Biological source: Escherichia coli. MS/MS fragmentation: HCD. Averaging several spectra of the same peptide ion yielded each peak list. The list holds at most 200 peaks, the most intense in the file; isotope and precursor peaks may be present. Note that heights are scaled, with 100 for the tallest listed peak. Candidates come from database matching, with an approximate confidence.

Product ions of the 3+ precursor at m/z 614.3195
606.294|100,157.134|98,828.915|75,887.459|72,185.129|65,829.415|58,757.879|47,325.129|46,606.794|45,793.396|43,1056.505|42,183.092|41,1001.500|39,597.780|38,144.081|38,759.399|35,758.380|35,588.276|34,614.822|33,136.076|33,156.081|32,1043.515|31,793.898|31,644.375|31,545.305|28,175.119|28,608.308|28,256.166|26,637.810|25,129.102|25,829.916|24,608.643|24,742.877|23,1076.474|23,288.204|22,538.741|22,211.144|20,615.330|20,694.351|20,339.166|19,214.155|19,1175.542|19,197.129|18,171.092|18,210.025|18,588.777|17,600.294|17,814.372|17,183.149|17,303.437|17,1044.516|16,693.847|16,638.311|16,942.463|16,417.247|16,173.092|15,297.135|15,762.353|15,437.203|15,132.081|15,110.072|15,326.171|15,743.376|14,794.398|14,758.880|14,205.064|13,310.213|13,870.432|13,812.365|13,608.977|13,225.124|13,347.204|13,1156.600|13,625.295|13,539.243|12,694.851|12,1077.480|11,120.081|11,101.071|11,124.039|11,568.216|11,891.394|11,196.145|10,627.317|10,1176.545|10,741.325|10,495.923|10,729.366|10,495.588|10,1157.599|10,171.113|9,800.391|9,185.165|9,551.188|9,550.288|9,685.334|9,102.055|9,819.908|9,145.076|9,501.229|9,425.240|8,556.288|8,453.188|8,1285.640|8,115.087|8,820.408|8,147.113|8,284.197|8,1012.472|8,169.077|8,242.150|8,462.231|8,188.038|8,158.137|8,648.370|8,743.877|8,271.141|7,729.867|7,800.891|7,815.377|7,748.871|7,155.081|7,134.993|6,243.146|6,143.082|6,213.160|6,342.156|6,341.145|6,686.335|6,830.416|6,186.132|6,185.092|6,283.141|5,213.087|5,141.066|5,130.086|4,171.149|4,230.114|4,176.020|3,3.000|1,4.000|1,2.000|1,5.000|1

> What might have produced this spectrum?
* ALAAGATEITKEEYFAR, almost certain

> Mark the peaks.
  175.119 y1
  814.372 y6
  942.463 y7
  1043.515 y8
  693.847 y11(2+)
  729.366 y12(2+)
  757.879 y13(2+)
  793.396 y14(2+)
  828.915 y15(2+)
  185.129 b2
  256.166 b3
  748.871 y13-H2O(2+)
  819.908 y15-H2O(2+)
  157.134 a2
  608.308 prec-H2O(3+)
  230.114 internal GAT
  271.141 internal AAGA
  102.055 imm. E
  120.081 imm. F
  136.076 imm. Y
  158.137 a2 iso1
  186.132 b2 iso1
  608.643 prec-H2O(3+) iso1
  608.977 prec-H2O(3+) iso2
  694.351 y11(2+) iso1
  694.851 y11(2+) iso2
  729.867 y12(2+) iso1
  758.380 y13(2+) iso1
  758.880 y13(2+) iso2
  793.898 y14(2+) iso1
  794.398 y14(2+) iso2
  815.377 y6 iso1
  820.408 y15-H2O(2+) iso1
  829.415 y15(2+) iso1
  829.916 y15(2+) iso2
  830.416 y15(2+) iso3
  1044.516 y8 iso1

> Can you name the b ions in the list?
b2 and b3.